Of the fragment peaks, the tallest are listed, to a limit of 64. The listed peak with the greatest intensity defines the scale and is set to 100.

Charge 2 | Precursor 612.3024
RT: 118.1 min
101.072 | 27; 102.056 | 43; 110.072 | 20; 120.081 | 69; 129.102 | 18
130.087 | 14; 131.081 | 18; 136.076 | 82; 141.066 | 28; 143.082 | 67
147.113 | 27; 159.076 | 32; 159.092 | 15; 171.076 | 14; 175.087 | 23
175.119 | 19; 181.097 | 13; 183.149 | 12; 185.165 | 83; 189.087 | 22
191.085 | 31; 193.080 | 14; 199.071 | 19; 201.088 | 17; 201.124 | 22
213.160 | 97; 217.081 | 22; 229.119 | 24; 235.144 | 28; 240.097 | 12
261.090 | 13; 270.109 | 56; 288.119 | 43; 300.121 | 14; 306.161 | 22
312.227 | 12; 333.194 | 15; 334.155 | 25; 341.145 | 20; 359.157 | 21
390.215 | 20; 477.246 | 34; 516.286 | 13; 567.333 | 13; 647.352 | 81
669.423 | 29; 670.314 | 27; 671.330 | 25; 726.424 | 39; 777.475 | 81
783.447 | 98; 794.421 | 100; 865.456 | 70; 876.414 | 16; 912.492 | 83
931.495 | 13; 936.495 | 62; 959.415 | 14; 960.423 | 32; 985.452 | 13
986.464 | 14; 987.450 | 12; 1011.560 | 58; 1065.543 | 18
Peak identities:
147.11  y_1
333.19  y_2
390.22  y_3
477.25  y_4
647.35  y_6
794.42  y_7
865.46  y_8
936.50  y_9
1065.54  y_10
159.08  b_2
288.12  b_3
359.16  b_4
129.10  y_1-H2O
130.09  y_1-NH3
141.07  b_2-H2O
270.11  b_3-H2O
341.15  b_4-H2O
131.08  a_2
102.06  imm E
120.08  imm F
159.09  imm W
Candidates, best first:
  ASEAAFGLSGWK, fairly high, 90%
Modifications: none
Elemental formula: C56H82N14O17
Share of listed intensity explained: 38%
Backbone bonds with an ion: 9 of 11
Protein's organism: Gallus gallus
Order not fixed by the main ion series: A1-S2, G7-L8
Likely interfering peptide: VLVEGPLNNLR (2+, m/z 612.36): y_1 175.12, b_2 213.16, b_3 312.23, y_6 726.42, y_7 783.45, y_8 912.49, y_9 1011.56

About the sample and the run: The sample: organism: Gallus gallus; fraction: high-pH fraction 7. Proteolysis: trypsin. Recorded with HCD fragmentation (instrument: Q Exactive).